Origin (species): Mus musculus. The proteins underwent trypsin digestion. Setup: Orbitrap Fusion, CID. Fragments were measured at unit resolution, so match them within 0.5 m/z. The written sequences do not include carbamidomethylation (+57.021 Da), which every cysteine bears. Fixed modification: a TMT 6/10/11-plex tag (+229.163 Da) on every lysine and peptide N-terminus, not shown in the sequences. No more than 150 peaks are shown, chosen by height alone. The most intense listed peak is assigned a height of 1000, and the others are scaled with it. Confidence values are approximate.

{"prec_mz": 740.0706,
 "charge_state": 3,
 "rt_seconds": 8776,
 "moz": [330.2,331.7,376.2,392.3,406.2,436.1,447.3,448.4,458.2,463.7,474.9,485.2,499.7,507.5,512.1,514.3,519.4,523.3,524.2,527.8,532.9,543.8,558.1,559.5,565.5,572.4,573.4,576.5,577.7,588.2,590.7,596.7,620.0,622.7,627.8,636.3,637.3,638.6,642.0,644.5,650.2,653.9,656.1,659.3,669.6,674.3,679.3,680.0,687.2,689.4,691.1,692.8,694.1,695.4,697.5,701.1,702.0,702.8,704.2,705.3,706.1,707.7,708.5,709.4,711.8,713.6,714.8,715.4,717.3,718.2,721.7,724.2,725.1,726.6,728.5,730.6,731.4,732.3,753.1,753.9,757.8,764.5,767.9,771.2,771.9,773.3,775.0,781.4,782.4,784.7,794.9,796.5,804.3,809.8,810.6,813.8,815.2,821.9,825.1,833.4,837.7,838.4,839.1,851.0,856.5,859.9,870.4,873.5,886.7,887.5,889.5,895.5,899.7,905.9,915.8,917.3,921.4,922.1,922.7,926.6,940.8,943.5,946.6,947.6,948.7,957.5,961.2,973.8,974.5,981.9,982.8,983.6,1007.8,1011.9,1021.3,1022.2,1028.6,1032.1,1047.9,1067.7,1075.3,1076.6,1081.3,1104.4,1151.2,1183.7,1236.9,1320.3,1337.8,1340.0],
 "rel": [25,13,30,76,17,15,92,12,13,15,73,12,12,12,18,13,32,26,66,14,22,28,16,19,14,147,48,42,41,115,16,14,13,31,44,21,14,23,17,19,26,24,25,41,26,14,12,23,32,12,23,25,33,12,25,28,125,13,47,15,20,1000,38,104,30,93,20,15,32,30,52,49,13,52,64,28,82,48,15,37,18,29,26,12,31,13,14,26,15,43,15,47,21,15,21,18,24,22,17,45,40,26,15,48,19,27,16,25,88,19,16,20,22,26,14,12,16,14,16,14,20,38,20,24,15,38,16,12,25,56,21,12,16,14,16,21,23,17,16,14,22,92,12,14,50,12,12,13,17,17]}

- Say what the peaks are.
  376.2 y1+, 447.3 y2+, 704.2 y4+, 833.4 y5+, 1028.6 b4+, 572.4 b5++, 886.7 b10++, 392.3 b3-H3PO4++, 523.3 b5-H3PO4++, 588.2 b6-H3PO4++, 709.4 b8-H3PO4++, 837.7 b10-H3PO4++, 707.7 precursor-H3PO4+++, 448.4 y2+ iso1, 705.3 y4+ iso1

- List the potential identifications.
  {"IKT[Phospho]FDELEQEAK": "99%"}